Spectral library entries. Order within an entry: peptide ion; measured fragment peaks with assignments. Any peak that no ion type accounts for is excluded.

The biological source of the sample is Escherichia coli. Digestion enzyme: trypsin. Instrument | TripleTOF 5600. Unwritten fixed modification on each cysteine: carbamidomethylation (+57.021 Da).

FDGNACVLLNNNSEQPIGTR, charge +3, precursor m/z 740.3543
229.093 → 11 int(NN)
263.102 → 11 b2
333.186 → 26 y3
358.135 → 15 int(DGNA)
505.213 → 11 b5
543.325 → 100 y5
558.272 → 12 y10(2+)
671.376 → 42 y6
728.390 → 8 y13(2+)
764.299 → 11 b7
783.388 → 7 y7-NH3
800.427 → 30 y7
859.382 → 16 b8-H2O
877.387 → 15 b8
887.467 → 67 y8
990.470 → 19 b9
1001.517 → 23 y9
1087.468 → 7 b10-NH3
1098.524 → 11 y10-NH3
1212.574 → 15 y11-NH3
1229.570 → 34 y11
1325.652 → 7 y12-NH3
Certainty: firm, 99%